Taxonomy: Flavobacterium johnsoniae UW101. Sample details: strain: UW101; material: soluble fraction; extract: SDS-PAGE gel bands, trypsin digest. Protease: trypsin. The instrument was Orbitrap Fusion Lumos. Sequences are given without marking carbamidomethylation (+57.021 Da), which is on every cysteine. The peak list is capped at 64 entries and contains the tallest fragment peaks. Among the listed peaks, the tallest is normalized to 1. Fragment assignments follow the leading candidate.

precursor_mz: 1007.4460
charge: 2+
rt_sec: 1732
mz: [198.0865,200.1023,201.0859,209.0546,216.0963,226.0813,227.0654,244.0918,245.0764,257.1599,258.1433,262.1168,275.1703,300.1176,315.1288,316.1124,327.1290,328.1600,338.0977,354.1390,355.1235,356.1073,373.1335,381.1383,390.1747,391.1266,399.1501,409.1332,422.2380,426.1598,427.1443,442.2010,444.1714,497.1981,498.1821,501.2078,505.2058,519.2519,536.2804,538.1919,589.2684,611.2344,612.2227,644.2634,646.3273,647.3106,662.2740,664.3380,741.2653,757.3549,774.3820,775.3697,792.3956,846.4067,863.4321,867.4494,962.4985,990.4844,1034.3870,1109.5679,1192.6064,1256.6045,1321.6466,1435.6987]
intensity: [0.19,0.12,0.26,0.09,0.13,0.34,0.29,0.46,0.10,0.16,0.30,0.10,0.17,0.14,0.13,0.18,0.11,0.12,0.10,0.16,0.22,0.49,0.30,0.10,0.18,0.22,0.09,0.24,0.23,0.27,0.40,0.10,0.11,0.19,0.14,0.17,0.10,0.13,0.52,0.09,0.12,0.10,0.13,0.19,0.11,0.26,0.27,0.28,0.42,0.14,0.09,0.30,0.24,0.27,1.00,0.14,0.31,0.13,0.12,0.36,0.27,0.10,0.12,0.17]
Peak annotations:
275.1703: y(2) +QK
422.2380: y(3) +F
536.2804: y(4) +N
664.3380: y(5) +Q
792.3956: y(6) +Q
863.4321: y(7) +A
962.4985: y(8) +V
1109.5679: y(9) +F
1256.6045: y(10) +M(ox)
244.0918: b(2) +QD
373.1335: b(3) +E
444.1714: b(4) +A
257.1599: y(2)-H2O
258.1433: y(2)-NH3
519.2519: y(4)-NH3
647.3106: y(5)-NH3
775.3697: y(6)-NH3
846.4067: y(7)-NH3
1192.6064: y(10)-CH4SO
1321.6466: y(11)-CH4SO
1435.6987: y(12)-CH4SO
226.0813: b(2)-H2O
227.0654: b(2)-NH3
355.1235: b(3)-H2O
356.1073: b(3)-NH3
426.1598: b(4)-H2O
427.1443: b(4)-NH3
497.1981: b(5)-H2O
498.1821: b(5)-NH3
611.2344: b(6)-H2O
612.2227: b(6)-NH3
741.2653: b(7)-NH3
1034.3870: b(9)-H2O
216.0963: a(2)
200.1023: internal-AQ
201.0859: internal-EA
245.0764: internal-DE
262.1168: internal-NF
315.1288: internal-ANE
316.1124: internal-DEA
328.1600: internal-AQQ
390.1747: internal-QNF
391.1266: internal-NEM(ox)
442.2010: internal-AQQN
538.1919: internal-NEM(ox)F
Best candidate: QDEAANEM(ox)FVAQQNFQK
Certainty: confident
Competing matches: none close
PTMs: oxidation on M8
Monoisotopic mass: 2012.8898 Da
Mass error: -6.1 ppm
Intensity explained: 80%
Backbone bonds with an ion: 12 of 16
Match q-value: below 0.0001
Source protein: Tetratricopeptide TPR_2 repeat protein (Fjoh_0213, A5FNH4)
Protein positions: 86-102
Taxon: Flavobacterium johnsoniae
Order not shown by the fragments: Q1-D2, A5-E7, Q16-K17